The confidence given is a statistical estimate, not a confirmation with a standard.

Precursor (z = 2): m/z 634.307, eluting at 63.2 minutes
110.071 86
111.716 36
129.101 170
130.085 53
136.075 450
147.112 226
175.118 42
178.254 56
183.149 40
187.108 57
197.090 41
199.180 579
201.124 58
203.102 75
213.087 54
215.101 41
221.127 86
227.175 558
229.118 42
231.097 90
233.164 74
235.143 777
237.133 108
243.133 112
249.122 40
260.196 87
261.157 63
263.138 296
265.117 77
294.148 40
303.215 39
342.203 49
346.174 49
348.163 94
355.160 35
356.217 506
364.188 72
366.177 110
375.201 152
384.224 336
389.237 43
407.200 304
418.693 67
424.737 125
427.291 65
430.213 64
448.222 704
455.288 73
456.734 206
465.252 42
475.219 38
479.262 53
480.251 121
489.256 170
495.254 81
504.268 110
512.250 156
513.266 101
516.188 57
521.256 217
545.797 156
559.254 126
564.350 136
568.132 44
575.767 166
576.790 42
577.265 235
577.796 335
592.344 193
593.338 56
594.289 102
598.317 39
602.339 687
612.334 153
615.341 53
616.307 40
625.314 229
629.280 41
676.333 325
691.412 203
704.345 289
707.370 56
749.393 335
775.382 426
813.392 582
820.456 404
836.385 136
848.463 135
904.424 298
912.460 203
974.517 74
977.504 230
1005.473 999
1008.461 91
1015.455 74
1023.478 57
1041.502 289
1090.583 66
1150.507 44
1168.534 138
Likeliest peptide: VYTEAAEDEIK - 99%
Modifications: none | Measured neutral mass: 1266.599 Da | Stretches of unproven order: A6-E7
Fragment matches:
y(1)-H2O 129.10
y(1)-NH3 130.09
imm(Y) 136.08
y(1) 147.11
a(2) 235.14
y(2) 260.20
b(2) 263.14
b(3)-H2O 346.17
b(3) 364.19
y(3) 389.24
b(4)-H2O 475.22
y(4) 504.27
y(10)-H2O++ 575.77
y(6) 704.35
y(7) 775.38
y(8) 904.42
y(9) 1005.47
y(10) 1168.53

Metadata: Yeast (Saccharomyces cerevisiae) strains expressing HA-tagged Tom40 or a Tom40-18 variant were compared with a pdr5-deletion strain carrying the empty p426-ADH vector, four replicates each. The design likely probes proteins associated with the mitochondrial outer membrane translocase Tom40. Sample conditions: organism: Saccharomyces cerevisiae. Protease for the digest: trypsin. For these spectra the fragmentation method was HCD.